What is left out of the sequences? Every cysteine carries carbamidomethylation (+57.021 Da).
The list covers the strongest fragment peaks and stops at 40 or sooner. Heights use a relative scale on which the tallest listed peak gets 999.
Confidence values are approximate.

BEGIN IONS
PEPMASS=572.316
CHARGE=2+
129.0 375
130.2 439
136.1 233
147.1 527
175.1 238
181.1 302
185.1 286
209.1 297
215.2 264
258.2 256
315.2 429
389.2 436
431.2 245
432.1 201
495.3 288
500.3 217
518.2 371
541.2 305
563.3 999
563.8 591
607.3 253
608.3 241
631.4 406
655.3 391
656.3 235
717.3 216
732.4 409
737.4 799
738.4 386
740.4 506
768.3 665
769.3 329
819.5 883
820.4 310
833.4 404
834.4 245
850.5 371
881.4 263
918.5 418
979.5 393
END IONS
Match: QPVSTIELEK (near certain, 99%)
PTMs: none
Matched intensity: 53%
Bonds covered: 7 of 9
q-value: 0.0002
Source protein: Biopolymer transport protein ExbD/TolR (Tery_4449, Q10WD8)
Residues: 89-98
Protein's organism: Trichodesmium erythraeum
Observed mass: 1142.617 Da
Assignments: 129.0 y1-H2O, 147.1 y1, 209.1 b2-NH3, 258.2 y2-H2O, 389.2 y3, 495.3 b5-H2O, 500.3 y4-H2O, 518.2 y4, 563.3 p-H2O 2+, 631.4 y5, 732.4 y6, 737.4 b7-H2O, 738.4 b7-H2O M+1, 819.5 y7, 820.4 y7 M+1, 850.5 b8-H2O, 918.5 y8, 979.5 b9-H2O

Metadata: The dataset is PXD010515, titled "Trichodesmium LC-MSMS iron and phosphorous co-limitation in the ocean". This one is from Trichodesmium erythraeum IMS101. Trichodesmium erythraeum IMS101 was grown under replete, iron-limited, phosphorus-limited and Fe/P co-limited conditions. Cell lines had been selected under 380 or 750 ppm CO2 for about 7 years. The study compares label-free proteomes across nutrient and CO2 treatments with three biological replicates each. Sample details: strain: IMS101. Proteins were proteolysed with trypsin. Recorded on Orbitrap Fusion. Fragment tolerance: 0.5 m/z.